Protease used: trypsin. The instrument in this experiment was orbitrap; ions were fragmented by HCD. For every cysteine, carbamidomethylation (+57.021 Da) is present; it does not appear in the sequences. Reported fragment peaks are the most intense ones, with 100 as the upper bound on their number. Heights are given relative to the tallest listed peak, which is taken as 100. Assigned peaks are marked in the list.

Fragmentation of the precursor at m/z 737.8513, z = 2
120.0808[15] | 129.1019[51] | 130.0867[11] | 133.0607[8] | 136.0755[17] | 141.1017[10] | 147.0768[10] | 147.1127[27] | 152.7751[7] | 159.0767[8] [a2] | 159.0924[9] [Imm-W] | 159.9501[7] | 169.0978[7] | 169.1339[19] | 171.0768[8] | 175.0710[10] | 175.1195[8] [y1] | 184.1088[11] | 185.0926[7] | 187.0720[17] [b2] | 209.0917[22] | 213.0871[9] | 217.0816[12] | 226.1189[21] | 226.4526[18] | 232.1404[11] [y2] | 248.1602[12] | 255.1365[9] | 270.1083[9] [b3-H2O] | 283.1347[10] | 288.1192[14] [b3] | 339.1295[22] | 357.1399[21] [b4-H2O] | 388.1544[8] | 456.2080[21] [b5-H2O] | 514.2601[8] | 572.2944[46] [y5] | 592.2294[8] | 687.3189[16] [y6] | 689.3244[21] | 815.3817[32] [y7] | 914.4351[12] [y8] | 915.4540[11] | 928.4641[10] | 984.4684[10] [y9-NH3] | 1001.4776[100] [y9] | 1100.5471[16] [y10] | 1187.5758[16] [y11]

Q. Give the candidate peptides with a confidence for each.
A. DATSVSVQDGPWGR (0.99)

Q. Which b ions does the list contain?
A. b2 and b3.

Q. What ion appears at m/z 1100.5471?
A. That's y10 at m/z 1100.5471, in other words the last 10 residues (VSVQDGPWGR), charge 1+.

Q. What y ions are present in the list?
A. y1, y2, y5, y6, y7, y8, y9, y10 and y11.